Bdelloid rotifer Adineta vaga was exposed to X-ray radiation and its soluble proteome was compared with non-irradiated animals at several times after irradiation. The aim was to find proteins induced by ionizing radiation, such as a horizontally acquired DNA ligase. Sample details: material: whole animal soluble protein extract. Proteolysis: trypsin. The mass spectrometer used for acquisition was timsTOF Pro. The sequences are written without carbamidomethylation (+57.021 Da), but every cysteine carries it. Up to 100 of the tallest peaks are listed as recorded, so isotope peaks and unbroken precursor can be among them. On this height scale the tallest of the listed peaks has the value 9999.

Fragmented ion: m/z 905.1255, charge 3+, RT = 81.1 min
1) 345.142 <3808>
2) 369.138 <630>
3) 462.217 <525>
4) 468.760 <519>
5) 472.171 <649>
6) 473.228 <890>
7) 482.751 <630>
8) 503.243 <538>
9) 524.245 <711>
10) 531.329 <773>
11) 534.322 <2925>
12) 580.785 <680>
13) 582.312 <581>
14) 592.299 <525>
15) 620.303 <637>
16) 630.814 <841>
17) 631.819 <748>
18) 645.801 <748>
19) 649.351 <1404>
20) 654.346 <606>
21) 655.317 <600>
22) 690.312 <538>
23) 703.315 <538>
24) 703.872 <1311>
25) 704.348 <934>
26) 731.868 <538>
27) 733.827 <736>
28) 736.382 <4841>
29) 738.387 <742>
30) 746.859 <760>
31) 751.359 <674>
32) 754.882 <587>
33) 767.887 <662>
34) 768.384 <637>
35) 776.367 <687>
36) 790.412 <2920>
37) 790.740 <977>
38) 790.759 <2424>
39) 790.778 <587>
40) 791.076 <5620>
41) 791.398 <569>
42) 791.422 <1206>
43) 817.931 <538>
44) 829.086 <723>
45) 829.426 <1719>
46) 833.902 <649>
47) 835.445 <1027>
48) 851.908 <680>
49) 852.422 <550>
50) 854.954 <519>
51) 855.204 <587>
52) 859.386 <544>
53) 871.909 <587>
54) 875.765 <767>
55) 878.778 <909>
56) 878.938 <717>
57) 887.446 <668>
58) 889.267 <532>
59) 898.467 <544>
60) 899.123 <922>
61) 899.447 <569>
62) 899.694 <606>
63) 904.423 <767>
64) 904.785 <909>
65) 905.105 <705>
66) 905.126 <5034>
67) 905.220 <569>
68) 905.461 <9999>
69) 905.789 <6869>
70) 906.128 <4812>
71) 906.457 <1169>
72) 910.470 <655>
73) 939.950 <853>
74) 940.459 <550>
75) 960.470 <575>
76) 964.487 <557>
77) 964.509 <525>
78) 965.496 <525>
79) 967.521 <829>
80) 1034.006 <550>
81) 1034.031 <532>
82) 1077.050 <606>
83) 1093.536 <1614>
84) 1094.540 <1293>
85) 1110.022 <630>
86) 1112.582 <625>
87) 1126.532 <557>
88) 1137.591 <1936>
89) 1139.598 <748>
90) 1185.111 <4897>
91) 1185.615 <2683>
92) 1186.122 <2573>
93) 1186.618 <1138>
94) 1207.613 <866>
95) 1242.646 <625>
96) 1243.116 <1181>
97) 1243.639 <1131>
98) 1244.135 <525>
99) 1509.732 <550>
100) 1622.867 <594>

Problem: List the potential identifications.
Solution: {"TQDPPIEHELFVTLEEVSN[Deamidated]GTTKK": 0.98}

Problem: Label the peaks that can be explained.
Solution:
345.142 → b3
482.751 → y9++
524.245 → b9++
534.322 → y5
580.785 → b10++
645.801 → b11-NH3++
649.351 → y6
654.346 → y12++
703.872 → y13++
736.382 → y7
790.412 → y21+++
790.740 → y21+++ M+1
835.445 → y8
898.467 → y16++
899.123 → precursor-H2O+++
899.447 → precursor-NH3+++
905.126 → precursor+++
905.461 → precursor+++ M+1
905.789 → precursor+++ M+2
906.128 → precursor+++ M+3
939.950 → b16++
940.459 → b16++ M+1
964.487 → y9
965.496 → y9 M+1
1093.536 → y10
1094.540 → y10 M+1
1110.022 → b20-H2O++
1185.111 → y21++
1185.615 → y21++ M+1
1186.122 → y21++ M+2
1186.618 → y21++ M+3
1242.646 → y22++